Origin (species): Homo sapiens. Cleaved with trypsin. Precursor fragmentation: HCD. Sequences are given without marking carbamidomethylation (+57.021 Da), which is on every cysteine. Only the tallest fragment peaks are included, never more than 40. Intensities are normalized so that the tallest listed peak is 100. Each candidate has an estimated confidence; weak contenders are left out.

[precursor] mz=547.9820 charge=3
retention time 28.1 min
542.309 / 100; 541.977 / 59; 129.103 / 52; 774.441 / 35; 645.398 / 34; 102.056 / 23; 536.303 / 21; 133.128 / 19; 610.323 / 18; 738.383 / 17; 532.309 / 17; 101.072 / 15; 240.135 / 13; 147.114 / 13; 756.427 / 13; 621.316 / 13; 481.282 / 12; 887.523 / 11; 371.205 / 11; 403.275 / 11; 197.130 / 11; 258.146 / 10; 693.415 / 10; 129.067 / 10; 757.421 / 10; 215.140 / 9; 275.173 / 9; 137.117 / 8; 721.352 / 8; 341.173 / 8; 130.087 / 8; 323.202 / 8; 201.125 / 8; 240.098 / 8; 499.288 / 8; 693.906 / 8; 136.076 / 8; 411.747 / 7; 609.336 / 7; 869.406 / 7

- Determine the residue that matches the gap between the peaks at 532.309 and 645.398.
  The observed gap, 113.089, agrees with the residue mass of leucine or isoleucine (L/I), 113.084.

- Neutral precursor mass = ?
  The expression (m/z − 1.00728) × 3 evaluates to 1640.924 Da.

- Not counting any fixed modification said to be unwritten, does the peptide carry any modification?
  None.

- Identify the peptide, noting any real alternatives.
  * QQKLEQLELEKQK (0.99)

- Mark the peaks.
  147.114 [y1], 275.173 [y2], 532.309 [y4], 645.398 [y5], 323.202 [y5²⁺], 774.441 [y6], 887.523 [y7], 693.415 [y11²⁺], 129.103 [y1-H2O], 130.087 [y1-NH3], 258.146 [y2-NH3], 756.427 [y6-H2O], 757.421 [y6-NH3], 499.288 [y8-H2O²⁺], 240.098 [b2-NH3], 481.282 [b4-NH3], 609.336 [b5-H2O], 610.323 [b5-NH3], 738.383 [b6-NH3], 101.072 [a1], 541.977 [parent-H2O³⁺], 542.309 [parent-NH3³⁺], 102.056 [imm. E]

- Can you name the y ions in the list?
  y1, y2, y4, y5, y6, y7 and y11.

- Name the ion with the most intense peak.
  The annotation at m/z 542.309 is parent-NH3³⁺, which stands for the whole peptide after loss of ammonia.

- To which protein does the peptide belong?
  Protein FAM107B (FAM107B, Q9H098), residues 88 to 100.

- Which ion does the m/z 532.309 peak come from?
  m/z 532.309 represents y4, namely the last 4 residues (EKQK), charge 1+.